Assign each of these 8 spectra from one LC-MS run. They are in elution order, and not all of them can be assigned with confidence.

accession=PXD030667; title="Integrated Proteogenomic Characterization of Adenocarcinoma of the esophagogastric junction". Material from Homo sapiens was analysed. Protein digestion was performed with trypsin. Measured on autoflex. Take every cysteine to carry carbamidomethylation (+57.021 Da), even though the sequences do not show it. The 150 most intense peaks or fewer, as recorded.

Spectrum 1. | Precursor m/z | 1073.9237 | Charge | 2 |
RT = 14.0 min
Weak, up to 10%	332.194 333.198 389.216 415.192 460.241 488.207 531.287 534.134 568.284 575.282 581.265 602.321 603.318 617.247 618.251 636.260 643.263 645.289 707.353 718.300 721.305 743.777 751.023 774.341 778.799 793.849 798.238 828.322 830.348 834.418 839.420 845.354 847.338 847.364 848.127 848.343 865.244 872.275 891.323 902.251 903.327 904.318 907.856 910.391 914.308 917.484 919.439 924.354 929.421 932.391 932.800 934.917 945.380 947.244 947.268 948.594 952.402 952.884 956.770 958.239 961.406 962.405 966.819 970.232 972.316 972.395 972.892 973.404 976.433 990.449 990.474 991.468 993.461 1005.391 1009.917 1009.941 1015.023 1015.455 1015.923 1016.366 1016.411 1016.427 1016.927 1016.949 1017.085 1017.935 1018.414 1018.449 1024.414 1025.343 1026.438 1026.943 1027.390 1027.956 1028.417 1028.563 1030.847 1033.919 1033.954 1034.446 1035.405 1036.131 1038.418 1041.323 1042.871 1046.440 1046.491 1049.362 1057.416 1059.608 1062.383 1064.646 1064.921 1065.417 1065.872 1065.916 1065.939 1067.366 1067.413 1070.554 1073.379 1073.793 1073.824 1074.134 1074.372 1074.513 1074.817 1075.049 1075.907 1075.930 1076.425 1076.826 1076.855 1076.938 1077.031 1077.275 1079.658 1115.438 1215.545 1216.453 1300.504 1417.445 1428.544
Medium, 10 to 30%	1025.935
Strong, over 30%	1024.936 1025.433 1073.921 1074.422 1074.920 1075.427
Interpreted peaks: 332.194: y4, 389.216: y5, 415.192: internal REE, 460.241: y6, 488.207: b4, 531.287: y7, 602.321: y8, 617.247: b5, 718.300: b6, 847.338: b7, 848.343: b7 isotope, 1024.936: p-H3PO4++, 1025.433: p-H3PO4++ isotope, 1025.935: p-H3PO4++ 2nd isotope, 1026.438: p-H3PO4++ 3rd isotope, 1046.491: y12, 1064.921: p-H2O++, 1065.417: p-H2O++ isotope, 1065.916: p-H2O++ 2nd isotope, 1073.921: p++, 1074.422: p++ isotope, 1074.920: p++ 2nd isotope, 1075.427: p++ 3rd isotope, 1300.504: y14
First choice: SDREETESS[Phospho]EGEEAAAGGGAK 55% or SDREETES[Phospho]SEGEEAAAGGGAK 35%

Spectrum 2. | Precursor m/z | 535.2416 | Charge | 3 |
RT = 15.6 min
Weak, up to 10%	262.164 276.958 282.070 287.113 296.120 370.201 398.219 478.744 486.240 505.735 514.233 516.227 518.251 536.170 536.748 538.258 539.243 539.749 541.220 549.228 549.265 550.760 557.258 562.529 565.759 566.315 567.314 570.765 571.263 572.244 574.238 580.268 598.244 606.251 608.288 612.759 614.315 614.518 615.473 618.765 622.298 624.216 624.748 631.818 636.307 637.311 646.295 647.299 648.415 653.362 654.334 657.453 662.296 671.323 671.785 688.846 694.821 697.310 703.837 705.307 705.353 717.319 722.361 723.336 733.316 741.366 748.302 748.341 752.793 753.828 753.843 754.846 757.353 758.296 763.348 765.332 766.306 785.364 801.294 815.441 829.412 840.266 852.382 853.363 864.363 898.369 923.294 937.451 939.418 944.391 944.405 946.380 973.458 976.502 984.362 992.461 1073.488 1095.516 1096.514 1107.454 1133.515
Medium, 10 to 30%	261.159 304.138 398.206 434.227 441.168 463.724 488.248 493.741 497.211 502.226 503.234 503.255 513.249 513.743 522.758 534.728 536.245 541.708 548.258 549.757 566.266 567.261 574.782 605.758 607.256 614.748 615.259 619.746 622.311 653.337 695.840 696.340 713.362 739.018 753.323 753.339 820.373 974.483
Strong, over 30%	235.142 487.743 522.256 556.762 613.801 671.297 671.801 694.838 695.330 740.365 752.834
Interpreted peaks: 235.142: a2, 261.159: y2, 398.219: y3, 478.744: y9-H2O++, 487.743: y9++, 488.248: y9++ isotope, 502.226: y13+++, 522.256: y10-H3PO4++, 522.758: y10-H3PO4++ isotope, 565.759: y11-H3PO4++, 566.315: y5, 605.758: y11-H2O++, 606.251: y11-NH3++, 614.748: y11++, 622.311: y12-H3PO4++, 636.307: y6-NH3, 653.337: y6, 662.296: y12-H2O++, 671.297: y12++, 671.801: y12++ isotope, 703.837: y13-H3PO4++, 722.361: y7-H2O, 723.336: y7-NH3, 740.365: y7, 741.366: y7 isotope, 752.834: y13++, 753.339: y13++ isotope, 753.843: y13++ 2nd isotope, 864.363: b7, 974.483: y9
First choice: VYISS[Phospho]PHSSPAHNK 95%
PTMs: phosphorylation on S5; Precursor error: -10.1 ppm

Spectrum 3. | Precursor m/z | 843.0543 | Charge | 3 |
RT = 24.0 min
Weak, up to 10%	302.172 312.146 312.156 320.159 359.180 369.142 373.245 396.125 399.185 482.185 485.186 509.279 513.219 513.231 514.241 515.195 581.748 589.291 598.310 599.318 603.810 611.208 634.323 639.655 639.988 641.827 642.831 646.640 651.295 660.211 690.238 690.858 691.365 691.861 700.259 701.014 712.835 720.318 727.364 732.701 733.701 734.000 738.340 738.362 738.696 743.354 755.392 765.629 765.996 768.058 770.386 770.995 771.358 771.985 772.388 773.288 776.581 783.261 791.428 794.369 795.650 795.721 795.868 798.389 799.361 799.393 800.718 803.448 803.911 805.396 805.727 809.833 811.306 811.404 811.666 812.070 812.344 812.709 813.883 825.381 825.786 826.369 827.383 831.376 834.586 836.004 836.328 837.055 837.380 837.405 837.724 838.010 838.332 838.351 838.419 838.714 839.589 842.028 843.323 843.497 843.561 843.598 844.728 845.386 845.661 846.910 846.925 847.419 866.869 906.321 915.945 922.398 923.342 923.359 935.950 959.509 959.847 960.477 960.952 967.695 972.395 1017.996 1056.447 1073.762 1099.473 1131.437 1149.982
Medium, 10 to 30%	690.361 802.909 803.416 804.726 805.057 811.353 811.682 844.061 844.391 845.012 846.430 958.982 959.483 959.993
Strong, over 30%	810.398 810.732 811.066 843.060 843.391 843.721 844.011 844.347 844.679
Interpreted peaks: 302.172: a3, 312.156: b3-H2O, 399.185: b4-H3PO4, 509.279: y4, 513.231: b5-H3PO4, 598.310: y10++, 611.208: b5, 641.827: y11++, 690.238: b6-H2O, 690.361: y12++, 690.858: y12++ isotope, 691.365: y12++ 2nd isotope, 691.861: y12++ 3rd isotope, 738.340: b7-H3PO4, 802.909: y14++, 803.416: y14++ isotope, 803.448: y7-H2O, 803.911: y14++ 2nd isotope, 810.398: p-H3PO4+++, 810.732: p-H3PO4+++ isotope, 811.066: p-H3PO4+++ 2nd isotope, 811.404: p-H3PO4+++ 3rd isotope, 825.381: b8-H3PO4, 837.055: p-H2O+++, 837.405: y15-H2O++, 843.060: p+++, 843.391: p+++ isotope, 846.430: y15++, 846.925: y15++ isotope, 847.419: y15++ 2nd isotope, 906.321: b8-NH3, 923.359: b8, 958.982: y17++, 959.483: y17++ isotope, 959.993: y17++ 2nd isotope, 960.952: b18-H3PO4++, 1131.437: b10-NH3
First choice: DTLS[Phospho]NPQSPQPSPYNSPKPQHK 65% or DT[Phospho]LSNPQSPQPSPYNSPKPQHK 20%

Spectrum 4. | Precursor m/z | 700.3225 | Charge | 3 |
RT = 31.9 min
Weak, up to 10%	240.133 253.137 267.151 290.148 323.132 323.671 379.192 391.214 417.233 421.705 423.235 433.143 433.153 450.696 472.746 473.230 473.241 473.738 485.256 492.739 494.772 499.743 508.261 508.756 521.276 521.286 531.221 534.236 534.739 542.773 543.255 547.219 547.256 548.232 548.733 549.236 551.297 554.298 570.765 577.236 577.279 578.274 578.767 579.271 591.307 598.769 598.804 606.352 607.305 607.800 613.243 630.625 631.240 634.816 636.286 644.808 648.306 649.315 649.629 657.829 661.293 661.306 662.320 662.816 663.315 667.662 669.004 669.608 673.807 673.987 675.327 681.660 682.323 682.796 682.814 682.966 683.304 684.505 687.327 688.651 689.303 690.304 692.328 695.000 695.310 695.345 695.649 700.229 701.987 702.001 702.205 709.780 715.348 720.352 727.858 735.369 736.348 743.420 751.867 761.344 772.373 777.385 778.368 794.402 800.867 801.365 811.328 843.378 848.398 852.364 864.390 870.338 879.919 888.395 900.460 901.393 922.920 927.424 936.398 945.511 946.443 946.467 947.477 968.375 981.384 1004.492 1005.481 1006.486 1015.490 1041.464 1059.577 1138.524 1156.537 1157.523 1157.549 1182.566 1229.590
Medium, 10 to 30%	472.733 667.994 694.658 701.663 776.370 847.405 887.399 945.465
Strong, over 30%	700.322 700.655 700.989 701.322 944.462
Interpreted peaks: 290.148: y2, 323.671: y5++, 548.232: y9++, 548.733: y9++ isotope, 549.236: y9++ 2nd isotope, 634.816: b14-H2O++, 636.286: b7, 667.662: p-H3PO4+++, 673.807: y12-H2O++, 682.796: y12++, 683.304: y12++ isotope, 694.658: p-NH3+++, 700.322: p+++, 700.655: p+++ isotope, 700.989: p+++ 2nd isotope, 701.322: p+++ 3rd isotope, 715.348: y6-H3PO4, 735.369: b8, 751.867: y14-H3PO4++, 772.373: y7-H3PO4, 800.867: y14++, 801.365: y14++ isotope, 870.338: y7, 981.384: y8-NH3, 1004.492: b11, 1229.590: b13
First choice: GPGMGVHVPATPQGS[Phospho]PMKDR 90%
PTMs: phosphorylation on S15; Precursor error: -1.6 ppm

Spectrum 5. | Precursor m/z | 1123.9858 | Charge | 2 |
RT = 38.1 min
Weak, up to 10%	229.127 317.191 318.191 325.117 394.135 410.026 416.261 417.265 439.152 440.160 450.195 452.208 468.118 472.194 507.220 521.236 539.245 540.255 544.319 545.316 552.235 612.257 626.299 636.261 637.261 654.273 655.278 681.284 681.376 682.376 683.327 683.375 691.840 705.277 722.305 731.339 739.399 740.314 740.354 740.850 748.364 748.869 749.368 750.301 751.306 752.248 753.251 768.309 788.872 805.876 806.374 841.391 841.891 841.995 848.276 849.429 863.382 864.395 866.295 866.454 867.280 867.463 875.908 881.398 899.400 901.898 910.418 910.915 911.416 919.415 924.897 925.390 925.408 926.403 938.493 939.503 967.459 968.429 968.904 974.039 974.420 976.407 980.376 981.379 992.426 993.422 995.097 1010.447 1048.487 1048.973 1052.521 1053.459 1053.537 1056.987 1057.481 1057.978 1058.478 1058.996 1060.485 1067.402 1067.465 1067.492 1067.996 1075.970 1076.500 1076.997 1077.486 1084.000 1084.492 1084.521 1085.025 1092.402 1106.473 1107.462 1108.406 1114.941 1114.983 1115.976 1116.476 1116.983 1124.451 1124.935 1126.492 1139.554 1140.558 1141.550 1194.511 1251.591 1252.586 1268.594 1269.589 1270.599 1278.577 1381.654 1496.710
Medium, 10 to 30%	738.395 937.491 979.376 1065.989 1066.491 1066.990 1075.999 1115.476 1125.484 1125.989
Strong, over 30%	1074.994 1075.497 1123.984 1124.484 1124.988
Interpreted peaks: 229.127: y2-NH3, 317.191: y3, 318.191: y3 isotope, 416.261: y4, 417.265: y4 isotope, 539.245: b6-H3PO4, 544.319: y5, 654.273: b7-H3PO4, 681.376: y6, 682.376: y6 isotope, 738.395: y7, 739.399: y7 isotope, 748.364: y14++, 748.869: y14++ isotope, 749.368: y14++ 2nd isotope, 752.248: b7, 753.251: b7 isotope, 768.309: b8-H3PO4, 805.876: y15++, 806.374: y15++ isotope, 841.391: y16++, 841.891: y16++ isotope, 848.276: b8-H2O, 849.429: y8-NH3, 866.295: b8, 866.454: y8, 867.463: y8 isotope, 875.908: y17-H3PO4++, 881.398: b9-H3PO4, 919.415: y18-H3PO4++, 924.897: y17++, 937.491: y9, 938.493: y9 isotope, 939.503: y9 2nd isotope, 979.376: b9, 980.376: b9 isotope, 981.379: b9 2nd isotope, 1010.447: b10-H3PO4, 1052.521: y10, 1074.994: p-H3PO4++, 1075.497: p-H3PO4++ isotope, 1075.999: p-H3PO4++ 2nd isotope, 1076.500: p-H3PO4++ 3rd isotope, 1108.406: b10, 1114.983: p-H2O++, 1115.476: p-NH3++, 1115.976: p-NH3++ isotope, 1116.476: p-NH3++ 2nd isotope, 1116.983: p-NH3++ 3rd isotope, 1123.984: p++, 1124.484: p++ isotope, 1124.988: p++ 2nd isotope, 1125.484: p++ 3rd isotope, 1139.554: y11, 1140.558: y11 isotope, 1268.594: y12, 1269.589: y12 isotope, 1270.599: y12 2nd isotope
First choice: [Gln->pyro-Glu]-QSLSS[Phospho]ADNLESDAQGHQVAAR 98%
PTMs: cyclisation to pyroglutamate on the N-terminus and phosphorylation on S5; Precursor error: -1.4 ppm

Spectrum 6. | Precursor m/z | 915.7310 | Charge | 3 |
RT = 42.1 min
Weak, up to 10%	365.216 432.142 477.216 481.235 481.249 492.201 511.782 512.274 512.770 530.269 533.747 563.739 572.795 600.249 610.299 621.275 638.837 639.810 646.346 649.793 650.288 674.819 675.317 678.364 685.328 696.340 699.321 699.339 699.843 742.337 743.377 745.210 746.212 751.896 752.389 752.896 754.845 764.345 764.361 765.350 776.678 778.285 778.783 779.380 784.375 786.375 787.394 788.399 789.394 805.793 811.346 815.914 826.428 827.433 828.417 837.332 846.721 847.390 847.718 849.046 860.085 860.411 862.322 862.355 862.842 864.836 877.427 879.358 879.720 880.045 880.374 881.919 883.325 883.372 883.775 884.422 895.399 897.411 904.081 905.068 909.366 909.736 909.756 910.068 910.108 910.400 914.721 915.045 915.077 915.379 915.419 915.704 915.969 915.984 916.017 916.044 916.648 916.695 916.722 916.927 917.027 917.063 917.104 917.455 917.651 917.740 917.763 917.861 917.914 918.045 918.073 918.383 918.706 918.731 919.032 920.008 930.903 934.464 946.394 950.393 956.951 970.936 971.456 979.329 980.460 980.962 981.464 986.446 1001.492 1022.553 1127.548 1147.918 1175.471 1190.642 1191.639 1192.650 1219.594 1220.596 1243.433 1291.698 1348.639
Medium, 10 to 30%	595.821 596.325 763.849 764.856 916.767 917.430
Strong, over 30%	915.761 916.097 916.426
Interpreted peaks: 365.216: internal PAPV, 511.782: y10++, 595.821: y12++, 596.325: y12++ isotope, 646.346: y13++, 743.377: y15-NH3++, 745.210: b6, 746.212: b6 isotope, 751.896: y15++, 815.914: y16++, 826.428: y8, 827.433: y8 isotope, 909.736: p-H2O+++, 910.068: p-H2O+++ isotope, 910.400: p-H2O+++ 2nd isotope, 1022.553: y10, 1190.642: y12, 1191.639: y12 isotope, 1192.650: y12 2nd isotope, 1243.433: b11, 1291.698: y13
First choice: T[Phospho]PT[Phospho]PSTPGDTQPNTPAPVPPAEDGIK 15% or T[Phospho]PTPST[Phospho]PGDTQPNTPAPVPPAEDGIK 15% or TPTPS[Phospho]T[Phospho]PGDTQPNTPAPVPPAEDGIK 15% or T[Phospho]PTPS[Phospho]TPGDTQPNTPAPVPPAEDGIK 15%

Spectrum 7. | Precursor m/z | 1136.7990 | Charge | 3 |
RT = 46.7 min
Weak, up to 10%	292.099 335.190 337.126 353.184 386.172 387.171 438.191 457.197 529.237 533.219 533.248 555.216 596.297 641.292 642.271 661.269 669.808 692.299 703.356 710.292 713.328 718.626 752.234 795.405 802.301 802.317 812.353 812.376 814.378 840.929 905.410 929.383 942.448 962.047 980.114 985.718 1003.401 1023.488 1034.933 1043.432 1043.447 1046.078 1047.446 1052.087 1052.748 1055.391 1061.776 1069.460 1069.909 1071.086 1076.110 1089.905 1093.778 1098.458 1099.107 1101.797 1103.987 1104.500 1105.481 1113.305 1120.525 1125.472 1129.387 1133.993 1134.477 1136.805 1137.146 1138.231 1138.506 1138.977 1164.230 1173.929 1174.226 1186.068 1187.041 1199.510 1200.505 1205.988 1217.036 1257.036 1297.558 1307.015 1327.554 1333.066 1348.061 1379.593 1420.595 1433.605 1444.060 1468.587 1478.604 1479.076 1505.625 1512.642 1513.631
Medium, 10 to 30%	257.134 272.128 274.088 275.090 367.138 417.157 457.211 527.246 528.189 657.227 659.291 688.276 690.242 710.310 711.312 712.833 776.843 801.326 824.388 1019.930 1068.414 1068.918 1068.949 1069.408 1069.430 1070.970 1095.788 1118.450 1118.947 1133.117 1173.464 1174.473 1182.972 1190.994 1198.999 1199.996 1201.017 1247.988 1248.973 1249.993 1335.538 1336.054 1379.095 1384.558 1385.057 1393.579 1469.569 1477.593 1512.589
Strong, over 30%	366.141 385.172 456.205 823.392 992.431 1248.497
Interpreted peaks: 335.190: y3, 385.172: b4, 386.172: b4 isotope, 417.157: internal AANC, 438.191: b5-H2O, 456.205: b5, 457.211: b5 isotope, 527.246: b6, 641.292: b7, 692.299: y6-H2O, 710.310: y6, 711.312: y6 isotope, 776.843: y14++, 801.326: b8, 812.353: y15++, 992.431: y9, 1068.414: y19++, 1068.918: y19++ isotope, 1068.949: y20-H3PO4++, 1069.460: y20-H3PO4++ isotope, 1099.107: y30+++, 1120.525: y10, 1173.464: y21-H2O++, 1198.999: y22-H3PO4++, 1199.510: y22-H3PO4++ isotope, 1247.988: y22++, 1248.497: b23-H2O++, 1248.973: b23-NH3++, 1335.538: y24-H3PO4++, 1384.558: y24++, 1385.057: y24++ isotope, 1468.587: y26-NH3++, 1512.589: y27++
First choice: [Acetyl]-AAAEAANCIMEVS[Phospho]CGQAESSEKPNAEDMTSK 65% or [Acetyl]-AAAEAANCIMEVSCGQAES[Phospho]SEKPNAEDMTSK 10% or [Acetyl]-AAAEAANCIMEVSCGQAESS[Phospho]EKPNAEDMTSK 10%

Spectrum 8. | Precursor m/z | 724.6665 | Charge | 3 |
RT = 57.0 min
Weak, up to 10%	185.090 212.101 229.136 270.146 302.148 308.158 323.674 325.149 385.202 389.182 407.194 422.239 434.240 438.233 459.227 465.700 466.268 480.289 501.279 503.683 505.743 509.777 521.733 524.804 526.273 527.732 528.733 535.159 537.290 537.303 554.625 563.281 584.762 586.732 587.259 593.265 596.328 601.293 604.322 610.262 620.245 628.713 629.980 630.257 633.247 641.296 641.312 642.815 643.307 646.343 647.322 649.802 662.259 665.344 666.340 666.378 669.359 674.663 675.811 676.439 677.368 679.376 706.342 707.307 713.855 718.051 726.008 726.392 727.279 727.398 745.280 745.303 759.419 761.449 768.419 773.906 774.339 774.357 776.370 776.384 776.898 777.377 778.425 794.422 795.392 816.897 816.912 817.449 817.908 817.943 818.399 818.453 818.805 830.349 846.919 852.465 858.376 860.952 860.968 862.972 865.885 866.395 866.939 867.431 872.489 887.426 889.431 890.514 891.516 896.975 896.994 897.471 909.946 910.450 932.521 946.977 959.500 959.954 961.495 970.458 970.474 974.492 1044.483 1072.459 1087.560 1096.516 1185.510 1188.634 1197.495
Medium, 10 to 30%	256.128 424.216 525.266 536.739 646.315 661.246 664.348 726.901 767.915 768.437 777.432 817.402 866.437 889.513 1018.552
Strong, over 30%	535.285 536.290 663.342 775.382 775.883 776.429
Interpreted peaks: 185.090: b2, 256.128: b3, 302.148: internal PGF, 325.149: b4-H2O, 389.182: internal PGFS, 424.216: b5-H2O, 438.233: y4, 509.777: y9++, 525.266: b6-H3PO4, 535.285: y5, 536.290: y5 isotope, 537.290: y5 2nd isotope, 641.312: y11-NH3++, 646.315: y6-NH3, 647.322: y6-NH3 isotope, 663.342: y6, 664.348: y6 isotope, 726.392: y14-H3PO4++, 775.382: y14++, 775.883: y14++ isotope, 776.384: y14++ 2nd isotope, 776.429: y7, 777.432: y7 isotope, 816.897: y15-H3PO4++, 865.885: y15++, 866.437: y16-H3PO4++, 866.939: y16-H3PO4++ isotope, 872.489: y8-NH3, 889.513: y8, 890.514: y8 isotope, 891.516: y8 2nd isotope, 909.946: y17-H3PO4++, 910.450: y17-H3PO4++ isotope, 1018.552: y9, 1185.510: b12-H3PO4
First choice: [Acetyl]-AAASVT[Phospho]PPGS[Phospho]LELLQPGFSK 95% or [Acetyl]-AAAS[Phospho]VTPPGS[Phospho]LELLQPGFSK 5%
PTMs: acetylation on the N-terminus, phosphorylation on T6 and phosphorylation on S10; Precursor error: -8.1 ppm